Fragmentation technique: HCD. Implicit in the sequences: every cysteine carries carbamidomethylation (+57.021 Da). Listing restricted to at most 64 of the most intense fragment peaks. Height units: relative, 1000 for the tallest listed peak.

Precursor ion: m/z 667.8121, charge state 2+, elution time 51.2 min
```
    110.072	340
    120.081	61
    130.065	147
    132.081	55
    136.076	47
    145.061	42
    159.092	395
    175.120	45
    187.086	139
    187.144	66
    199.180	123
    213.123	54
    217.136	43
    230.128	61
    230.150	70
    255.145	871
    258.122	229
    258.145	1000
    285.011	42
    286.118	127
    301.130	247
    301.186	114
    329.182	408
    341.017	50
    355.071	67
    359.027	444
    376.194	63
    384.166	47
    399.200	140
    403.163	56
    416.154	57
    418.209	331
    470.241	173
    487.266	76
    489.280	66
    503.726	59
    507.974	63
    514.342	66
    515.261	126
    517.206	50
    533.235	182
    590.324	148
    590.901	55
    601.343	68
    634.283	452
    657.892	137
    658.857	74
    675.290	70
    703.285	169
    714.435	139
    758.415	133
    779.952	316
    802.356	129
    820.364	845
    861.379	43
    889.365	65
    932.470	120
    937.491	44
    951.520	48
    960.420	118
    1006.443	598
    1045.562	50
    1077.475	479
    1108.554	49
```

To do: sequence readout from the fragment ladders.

Precursor m/z 667.8121 at 2+ works out to 1333.610 Da neutral mass.

y ions, from the C-terminus, starting at water plus a proton (19.018):
y2 255.145: +236.127 = a gap consistent with H + V
y3 418.209: +163.064 = Y
y4 533.235: +115.026 = D
y5 634.283: +101.048 = T
y6 820.364: +186.081 = W
y7 1006.443: +186.079 = W
y8 1077.475: +71.032 = A
What remains between the final y ion and the whole peptide (MH+)? 257.14 = a gap consistent with E + K, or R + T

Series: b; read from: N-terminus; start: a proton (1.007):
b2 145.061: +144.054 = a gap consistent with G + S
b3 258.145: +113.084 = L/I
b4 329.182: +71.037 = A
b5 515.261: +186.079 = W

Sequence with mass gaps: {144.054}LAWWTDY{236.127}. I and L are not distinguished.

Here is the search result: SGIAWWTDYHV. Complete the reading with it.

144.054: SG, 144.053 by calculation
236.127: HV, 236.127 by calculation
Peptide mass: 1333.609 Da (calculated).

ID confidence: firm, 99%
Identified fragments:
110.072: Imm-H
136.076: Imm-Y
145.061: b2
159.092: Imm-W
230.128: internal AW-28
230.150: a3
255.145: y2
258.122: internal AW
258.145: b3
301.130: internal YH
301.186: a4
329.182: b4
403.163: internal WTD
416.154: internal DYH
418.209: y3
487.266: a5
503.726: y7^2
515.261: b5
517.206: internal TDYH
533.235: y4
634.283: y5
802.356: y6-18
820.364: y6
1006.443: y7
1077.475: y8